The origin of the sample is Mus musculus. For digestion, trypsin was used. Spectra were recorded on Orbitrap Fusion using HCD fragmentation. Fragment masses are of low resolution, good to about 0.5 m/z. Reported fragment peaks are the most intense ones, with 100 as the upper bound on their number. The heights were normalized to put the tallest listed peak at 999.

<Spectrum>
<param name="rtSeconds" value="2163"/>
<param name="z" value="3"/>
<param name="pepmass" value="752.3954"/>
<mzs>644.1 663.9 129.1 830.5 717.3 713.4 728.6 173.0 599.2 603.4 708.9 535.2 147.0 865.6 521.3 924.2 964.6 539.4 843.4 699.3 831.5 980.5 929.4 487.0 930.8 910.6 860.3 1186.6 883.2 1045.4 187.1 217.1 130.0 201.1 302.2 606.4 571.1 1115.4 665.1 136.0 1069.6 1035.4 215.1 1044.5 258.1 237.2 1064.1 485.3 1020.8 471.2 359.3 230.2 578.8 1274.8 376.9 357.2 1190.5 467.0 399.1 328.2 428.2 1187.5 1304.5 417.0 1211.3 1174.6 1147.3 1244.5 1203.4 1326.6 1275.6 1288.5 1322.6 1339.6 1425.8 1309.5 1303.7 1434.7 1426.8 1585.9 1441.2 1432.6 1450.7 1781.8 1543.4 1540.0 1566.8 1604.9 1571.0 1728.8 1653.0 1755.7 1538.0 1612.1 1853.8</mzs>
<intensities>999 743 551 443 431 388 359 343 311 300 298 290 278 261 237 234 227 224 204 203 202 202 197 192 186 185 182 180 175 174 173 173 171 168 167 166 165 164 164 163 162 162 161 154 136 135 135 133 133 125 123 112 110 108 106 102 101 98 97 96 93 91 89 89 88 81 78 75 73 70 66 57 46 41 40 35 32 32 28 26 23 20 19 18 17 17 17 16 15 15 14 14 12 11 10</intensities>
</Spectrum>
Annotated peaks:
ion	m/z
y3 +ALR	359.3
y5 +PM[+15.9949]	603.4
y5²⁺	302.2
y6 +N	717.3
y7 +I	830.5
y8 +V	929.4
y9 +D	1044.5
y10 +A	1115.4
y11 +A	1186.6
y20²⁺	1064.1
b2 +KE	258.1
b5 +AGT	487.0
b10	1069.6
b10²⁺	535.2
b11²⁺ +A	571.1
b12²⁺ +A	606.4
b13 +D	1326.6
b13²⁺	663.9
b14 +V	1425.8
b14²⁺	713.4
y6-H2O	699.3
b13-NH3	1309.5
a2	230.2
y7+i	831.5
y11+i	1187.5
b14+i	1426.8
Putative peptide: KEAGTKEEPVAADVINPM[+15.9949]ALR
Match confidence: 0.99
Mods: oxidation on M18
Formula: C96H163N27O33S
Calculated mass: 2254.1627 Da
Error: +0.7 ppm
Explained intensity: 36%
Backbone bonds with an ion: 11 of 20
Protein: U4/U6.U5 tri-snRNP-associated protein 1 (Sart1, Q9Z315)
Residues: 142-162
Precursor neutral mass: 2254.164 Da
Residues whose order the peaks leave open: A3-T5, K6-V10, P17-M18, A19-R21